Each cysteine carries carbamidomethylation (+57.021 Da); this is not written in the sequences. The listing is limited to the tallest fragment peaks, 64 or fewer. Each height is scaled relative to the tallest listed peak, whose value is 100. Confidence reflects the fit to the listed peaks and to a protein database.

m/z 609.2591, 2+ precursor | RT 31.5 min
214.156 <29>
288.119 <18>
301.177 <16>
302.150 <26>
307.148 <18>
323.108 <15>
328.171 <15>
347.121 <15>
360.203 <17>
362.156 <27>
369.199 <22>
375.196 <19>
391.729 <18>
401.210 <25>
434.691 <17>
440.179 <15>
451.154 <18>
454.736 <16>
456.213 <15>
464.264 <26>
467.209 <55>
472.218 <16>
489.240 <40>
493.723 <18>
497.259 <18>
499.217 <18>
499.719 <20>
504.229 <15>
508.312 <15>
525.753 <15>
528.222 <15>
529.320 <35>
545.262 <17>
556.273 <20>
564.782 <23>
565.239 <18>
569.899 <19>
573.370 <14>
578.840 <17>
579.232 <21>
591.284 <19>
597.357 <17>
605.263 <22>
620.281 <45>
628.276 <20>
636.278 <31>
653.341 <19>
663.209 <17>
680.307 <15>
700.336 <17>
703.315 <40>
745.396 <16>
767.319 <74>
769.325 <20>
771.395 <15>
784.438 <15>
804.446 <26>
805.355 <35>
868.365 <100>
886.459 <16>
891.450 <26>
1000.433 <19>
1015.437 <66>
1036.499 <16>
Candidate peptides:
* AMFTM(ox)MNEAR: 85%
* AMFTMM(ox)NEAR: 15%
Positional isomers that this scan does not fully resolve.
Modified residues: oxidation on M5
Formula: C49H80N14O16S3
Intensity explained: 30%
Backbone bonds with an ion: 6 of 9
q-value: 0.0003
Protein: 3-methylmercaptopropionyl-CoA dehydrogenase (BruAb2_0437, Q578S3)
Neutral mass: 1216.504 Da
Assignments (top candidate):
| m/z | ion |
|---|---|
| 868.365 | y7 |
| 767.319 | y6 |
| 1015.437 | y8 |
| 620.281 | y5 |
| 489.240 | y4 |
| 703.315 | y6-CH4SO |
| 499.719 | y8-H2O++ isotope |
| 375.196 | y3 |
| 499.217 | y8-H2O++ |
| 434.691 | y7++ |
| 472.218 | y4-NH3 |

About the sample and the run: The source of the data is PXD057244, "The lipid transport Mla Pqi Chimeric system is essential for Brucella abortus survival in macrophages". Source species: Brucella abortus. Sample details: material: cell lysate; extract: Strep-tag affinity pull-down of MpcA (MagStrep XT beads). Digestion of the proteins employed trypsin. Acquisition instrument: timsTOF Pro.